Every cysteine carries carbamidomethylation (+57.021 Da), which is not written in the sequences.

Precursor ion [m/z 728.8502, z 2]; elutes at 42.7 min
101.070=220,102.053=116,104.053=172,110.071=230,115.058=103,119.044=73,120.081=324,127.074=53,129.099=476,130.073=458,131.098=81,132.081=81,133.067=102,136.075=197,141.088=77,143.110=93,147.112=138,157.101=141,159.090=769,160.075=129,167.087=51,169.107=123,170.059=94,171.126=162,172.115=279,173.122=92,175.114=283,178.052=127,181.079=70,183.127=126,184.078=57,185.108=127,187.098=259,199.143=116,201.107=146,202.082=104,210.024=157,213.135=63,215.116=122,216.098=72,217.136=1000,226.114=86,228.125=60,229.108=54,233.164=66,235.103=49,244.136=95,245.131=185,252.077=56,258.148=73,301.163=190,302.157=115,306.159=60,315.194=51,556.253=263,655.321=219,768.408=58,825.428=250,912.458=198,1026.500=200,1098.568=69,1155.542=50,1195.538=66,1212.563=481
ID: MIGENSGLVSYMR - 99%
PTMs: none | Calculated mass: 1455.6850 Da | Precursor mass error: +0.6 ppm | Intensity explained: 32% | Bonds covered: 9 of 12 | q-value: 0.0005 | Neutral mass: 1455.686 Da | Order not shown by the fragments: M1-I2, S10-Y11, M12-R13
Identified fragments: immonium M 104.053; immonium Y 136.075; a2 217.136; b2 245.131; y2 306.159; y4 556.253; y5 655.321; y6 768.408; y7 825.428; y8 912.458; y9 1026.500; y10 1155.542; y11-NH3 1195.538; y11 1212.563

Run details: The biological source of the sample is Mus musculus. Sample details: extract: anti-Kv1.2 immunoprecipitate (CHAPS-solubilised). enzyme=trypsin. Spectra were acquired on Q Exactive.